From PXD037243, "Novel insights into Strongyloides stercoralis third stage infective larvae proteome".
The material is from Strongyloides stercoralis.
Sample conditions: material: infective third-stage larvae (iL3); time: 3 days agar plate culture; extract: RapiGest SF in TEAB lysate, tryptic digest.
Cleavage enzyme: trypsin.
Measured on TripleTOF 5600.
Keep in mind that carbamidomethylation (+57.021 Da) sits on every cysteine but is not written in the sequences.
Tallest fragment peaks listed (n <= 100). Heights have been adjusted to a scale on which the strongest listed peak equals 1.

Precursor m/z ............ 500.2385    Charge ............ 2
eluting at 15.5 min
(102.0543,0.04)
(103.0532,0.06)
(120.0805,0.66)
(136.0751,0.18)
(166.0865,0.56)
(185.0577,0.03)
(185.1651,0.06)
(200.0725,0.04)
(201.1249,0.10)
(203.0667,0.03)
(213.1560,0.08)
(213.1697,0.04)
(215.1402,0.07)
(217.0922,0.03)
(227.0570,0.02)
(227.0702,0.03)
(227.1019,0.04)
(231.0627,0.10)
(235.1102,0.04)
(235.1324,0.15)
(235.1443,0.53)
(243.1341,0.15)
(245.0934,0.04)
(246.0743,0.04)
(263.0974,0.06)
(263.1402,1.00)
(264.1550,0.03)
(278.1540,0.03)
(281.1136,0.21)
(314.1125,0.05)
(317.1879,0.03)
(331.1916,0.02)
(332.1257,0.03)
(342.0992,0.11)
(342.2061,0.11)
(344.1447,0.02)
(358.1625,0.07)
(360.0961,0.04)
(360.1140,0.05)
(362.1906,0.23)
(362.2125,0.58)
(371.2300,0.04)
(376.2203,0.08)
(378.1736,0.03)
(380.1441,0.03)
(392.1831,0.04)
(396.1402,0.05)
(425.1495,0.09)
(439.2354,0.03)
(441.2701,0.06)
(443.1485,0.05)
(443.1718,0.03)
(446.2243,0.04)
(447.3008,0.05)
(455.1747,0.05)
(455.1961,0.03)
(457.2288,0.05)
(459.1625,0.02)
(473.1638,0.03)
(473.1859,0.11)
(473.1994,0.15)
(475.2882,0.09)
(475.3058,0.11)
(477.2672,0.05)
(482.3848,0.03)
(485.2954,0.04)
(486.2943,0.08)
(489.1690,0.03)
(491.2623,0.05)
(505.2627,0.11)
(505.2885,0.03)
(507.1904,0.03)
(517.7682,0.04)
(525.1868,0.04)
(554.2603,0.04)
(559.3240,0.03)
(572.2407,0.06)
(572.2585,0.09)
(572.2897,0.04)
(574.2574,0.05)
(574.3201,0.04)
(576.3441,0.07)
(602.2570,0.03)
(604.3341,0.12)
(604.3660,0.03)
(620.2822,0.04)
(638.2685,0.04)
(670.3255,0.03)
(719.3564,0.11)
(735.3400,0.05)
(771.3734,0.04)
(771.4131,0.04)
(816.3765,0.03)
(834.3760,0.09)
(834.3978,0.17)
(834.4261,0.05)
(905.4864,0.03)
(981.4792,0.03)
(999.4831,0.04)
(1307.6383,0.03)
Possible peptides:
#1 VYVLEDDF, 0.99
Mods: none; Monoisotopic mass: 998.4597 Da; Bond coverage: 6 of 7; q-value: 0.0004
Peaks accounted for:
263.1402 b2
120.0805 imm F
362.2125 b3
166.0865 y1
235.1443 a2
281.1136 y2
136.0751 imm Y
834.3978 b7
243.1341 internal-LE
604.3341 b5
719.3564 b6
473.1859 internal-LEDD
505.2627 internal-YVLE
231.0627 internal-DD
475.2882 b4
215.1402 internal-LE-CO
576.3441 a5
358.1625 internal-LED
263.0974 y2-H2O
396.1402 y3
457.2288 internal-VLED
447.3008 a4
525.1868 y4
638.2685 y5
102.0543 imm E
203.0667 internal-DD-CO
816.3765 b7-H2O